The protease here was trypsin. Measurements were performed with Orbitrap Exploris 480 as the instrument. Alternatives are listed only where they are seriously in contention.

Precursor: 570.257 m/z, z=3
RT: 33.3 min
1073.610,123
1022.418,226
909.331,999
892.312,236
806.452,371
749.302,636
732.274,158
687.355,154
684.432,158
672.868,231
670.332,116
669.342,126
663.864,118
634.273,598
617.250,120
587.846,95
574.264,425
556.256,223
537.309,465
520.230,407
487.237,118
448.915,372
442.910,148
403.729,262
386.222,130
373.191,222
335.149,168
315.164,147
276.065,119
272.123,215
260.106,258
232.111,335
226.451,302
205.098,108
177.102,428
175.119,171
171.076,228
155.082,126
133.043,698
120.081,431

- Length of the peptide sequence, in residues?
  Peptide length = 14 residues.

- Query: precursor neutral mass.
  It comes to 1707.749 Da, via (m/z − 1.00728) × 3.

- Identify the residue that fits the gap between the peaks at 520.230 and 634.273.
  The two peaks differ by 114.043; this matches asparagine (N), residue mass 114.043.

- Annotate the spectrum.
  y1 +R (175.119), y2 +C[Carbamidomethyl] (335.149), y3^2+ +Q (232.111), y4 +G (520.230), y5 +N (634.273), y6 +D (749.302), y7 +C[Carbamidomethyl] (909.331), y8 +L (1022.418), b2 +C[Carbamidomethyl]V (260.106), b3 +L (373.191), b4 +N (487.237), b5 +S (574.264), b6 +L (687.355), y5-NH3 (617.250), y6-NH3 (732.274), y7-NH3 (892.312), b5-H2O (556.256), b6-H2O (669.342), b6-NH3 (670.332), a1 (133.043), internal C[Carbamidomethyl]D (276.065), internal LNS (315.164)

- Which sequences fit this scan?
  C[Carbamidomethyl]VLNSLLC[Carbamidomethyl]DNGQC[Carbamidomethyl]R (prob. 0.99)

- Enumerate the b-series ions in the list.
  b2, b3, b4, b5 and b6.

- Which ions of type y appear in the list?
  y1, y2, y3, y4, y5, y6, y7 and y8.

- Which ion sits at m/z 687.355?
  The annotation at m/z 687.355 is b6, which stands for the first 6 residues (CVLNSL), charge 1+.